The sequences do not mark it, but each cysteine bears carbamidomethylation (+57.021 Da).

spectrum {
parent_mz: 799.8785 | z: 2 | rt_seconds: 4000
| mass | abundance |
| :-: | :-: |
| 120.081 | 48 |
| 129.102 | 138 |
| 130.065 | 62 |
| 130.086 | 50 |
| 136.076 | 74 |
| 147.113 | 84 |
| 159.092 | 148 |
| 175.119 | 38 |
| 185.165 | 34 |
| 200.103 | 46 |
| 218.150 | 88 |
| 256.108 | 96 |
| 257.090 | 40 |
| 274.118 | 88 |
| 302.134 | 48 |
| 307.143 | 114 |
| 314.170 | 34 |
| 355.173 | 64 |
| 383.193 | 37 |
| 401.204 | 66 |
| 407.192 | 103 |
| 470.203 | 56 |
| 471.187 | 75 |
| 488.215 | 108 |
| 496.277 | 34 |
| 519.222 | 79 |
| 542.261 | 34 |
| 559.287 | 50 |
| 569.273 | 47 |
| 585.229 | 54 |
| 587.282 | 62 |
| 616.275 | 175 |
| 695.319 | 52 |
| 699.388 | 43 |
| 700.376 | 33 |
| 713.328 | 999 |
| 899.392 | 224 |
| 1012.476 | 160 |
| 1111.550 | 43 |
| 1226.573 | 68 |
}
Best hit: WSVDVIGEPPPDCK (0.99)
Molecular formula: C71H107N17O23S
Bonds covered: 10 of 13
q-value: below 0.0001
Measured neutral mass: 1597.742 Da
What each peak is: 147.113 -> y1, 307.143 -> y2, 519.222 -> y4, 616.275 -> y5, 713.328 -> y6, 899.392 -> y8, 1012.476 -> y9, 1111.550 -> y10, 1226.573 -> y11, 274.118 -> b2, 488.215 -> b4, 587.282 -> b5, 129.102 -> y1-H2O, 130.086 -> y1-NH3, 695.319 -> y6-H2O, 256.108 -> b2-H2O, 355.173 -> b3-H2O, 470.203 -> b4-H2O, 569.273 -> b5-H2O, 559.287 -> a5, 302.134 -> int(SVD), 314.170 -> int(VDV), 401.204 -> int(SVDV), 407.192 -> int(PPPD), 159.092 -> imm(W)

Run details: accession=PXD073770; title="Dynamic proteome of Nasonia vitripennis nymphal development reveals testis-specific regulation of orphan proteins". The specimen is from Nasonia vitripennis. Proteolysis: trypsin. Measured on Q Exactive HF.